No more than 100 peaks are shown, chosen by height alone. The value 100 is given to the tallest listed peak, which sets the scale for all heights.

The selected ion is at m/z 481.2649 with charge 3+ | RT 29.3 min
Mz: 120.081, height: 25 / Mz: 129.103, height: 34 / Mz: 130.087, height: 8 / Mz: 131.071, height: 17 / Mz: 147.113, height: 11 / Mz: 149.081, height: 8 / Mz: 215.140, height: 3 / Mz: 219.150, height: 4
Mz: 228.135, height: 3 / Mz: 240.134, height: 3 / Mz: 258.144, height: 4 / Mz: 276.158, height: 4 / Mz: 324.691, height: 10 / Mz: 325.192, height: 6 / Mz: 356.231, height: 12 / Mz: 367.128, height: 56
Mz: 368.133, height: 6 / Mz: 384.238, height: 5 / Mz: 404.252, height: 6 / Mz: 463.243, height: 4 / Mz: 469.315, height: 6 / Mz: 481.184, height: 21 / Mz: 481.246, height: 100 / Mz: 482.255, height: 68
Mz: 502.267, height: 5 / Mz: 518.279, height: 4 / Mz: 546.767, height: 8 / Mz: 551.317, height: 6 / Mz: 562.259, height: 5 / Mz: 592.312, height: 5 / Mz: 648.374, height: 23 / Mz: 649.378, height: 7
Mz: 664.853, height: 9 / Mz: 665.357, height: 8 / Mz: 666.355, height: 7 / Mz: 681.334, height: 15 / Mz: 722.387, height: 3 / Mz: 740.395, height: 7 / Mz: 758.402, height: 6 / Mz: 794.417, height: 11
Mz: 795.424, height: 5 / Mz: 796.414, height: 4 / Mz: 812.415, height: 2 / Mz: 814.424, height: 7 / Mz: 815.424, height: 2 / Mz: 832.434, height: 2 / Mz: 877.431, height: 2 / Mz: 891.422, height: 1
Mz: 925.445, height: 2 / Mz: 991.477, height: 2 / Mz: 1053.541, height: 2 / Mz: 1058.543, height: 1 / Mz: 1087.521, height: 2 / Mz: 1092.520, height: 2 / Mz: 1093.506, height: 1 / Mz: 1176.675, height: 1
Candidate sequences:
- LNRPPTDPFKEK, secure, 99%
Modifications: none; Molecular formula: C65H104N18O19; Cleavages seen: 8 of 11; Protein: Uncharacterized protein (PF3D7_1115800, Q8IIK7); Residues whose order the peaks leave open: P4-D7
Peak annotations: 147.113 is y1; 276.158 is y2; 404.252 is y3; 551.317 is y4; 648.374 is y5; 324.691 is y5^2; 664.853 is y11^2; 228.135 is b2; 384.238 is b3; 794.417 is b7; 129.103 is y1-18; 130.087 is y1-17; 258.144 is y2-18; 502.267 is int(PFKE); 120.081 is imm F; 325.192 is y5^2 13C; 649.378 is y5 13C; 665.357 is y11^2 13C; 795.424 is b7 13C

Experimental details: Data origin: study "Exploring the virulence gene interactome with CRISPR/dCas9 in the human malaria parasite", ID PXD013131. The sample under study is from Plasmodium falciparum 3D7. Formaldehyde cross-linked ring-stage parasites, nuclear chromatin sonicated, anti-HA immunoprecipitation of dCas9-3HA, on-bead trypsin/LysC digestion, C18 StageTip desalting; nanoLC-MS/MS data-dependent label-free on Q Exactive HF-X. The sample: strain: 3D7. Proteins were digested with trypsin. The mass spectrometer used was Q Exactive HF-X, with HCD as the fragmentation method.